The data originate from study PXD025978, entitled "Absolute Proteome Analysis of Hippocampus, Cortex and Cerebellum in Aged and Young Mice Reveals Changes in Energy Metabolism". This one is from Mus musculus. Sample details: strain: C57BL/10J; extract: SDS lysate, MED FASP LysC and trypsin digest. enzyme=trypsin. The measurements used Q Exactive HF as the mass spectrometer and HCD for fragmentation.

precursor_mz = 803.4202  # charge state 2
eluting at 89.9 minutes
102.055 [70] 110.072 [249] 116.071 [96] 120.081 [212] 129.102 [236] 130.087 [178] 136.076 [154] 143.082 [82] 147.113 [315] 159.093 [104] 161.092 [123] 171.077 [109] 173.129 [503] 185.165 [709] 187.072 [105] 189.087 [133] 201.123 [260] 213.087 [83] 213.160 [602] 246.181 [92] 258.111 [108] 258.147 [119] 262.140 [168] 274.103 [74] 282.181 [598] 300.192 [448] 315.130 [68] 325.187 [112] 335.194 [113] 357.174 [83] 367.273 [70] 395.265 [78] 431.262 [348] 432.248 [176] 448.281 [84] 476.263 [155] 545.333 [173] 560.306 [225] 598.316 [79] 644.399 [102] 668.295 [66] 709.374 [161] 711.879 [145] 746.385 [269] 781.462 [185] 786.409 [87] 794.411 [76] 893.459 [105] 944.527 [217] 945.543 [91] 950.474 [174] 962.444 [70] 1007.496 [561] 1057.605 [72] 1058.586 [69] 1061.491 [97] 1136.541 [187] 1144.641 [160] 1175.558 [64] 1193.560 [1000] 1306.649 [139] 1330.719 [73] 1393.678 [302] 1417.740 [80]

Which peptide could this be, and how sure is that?
VLSIGEGGFWEGQVK (99%)

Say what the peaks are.
102.055 imm E
120.081 imm F
129.102 y1-H2O+
130.087 y1-NH3+
147.113 y1+
159.093 imm W
173.129 int. LS-CO
185.165 a2+
187.072 int. GE
201.123 int. LS
213.160 b2+
246.181 y2+
258.147 int. SIG
282.181 b3-H2O+
300.192 b3+
315.130 int. EGQ
395.265 b4-H2O+
431.262 y4+
560.306 y5+
746.385 y6+
794.411 precursor-H2O++
893.459 y7+
950.474 y8+
1007.496 y9+
1136.541 y10+
1193.560 y11+
1306.649 y12+
1393.678 y13+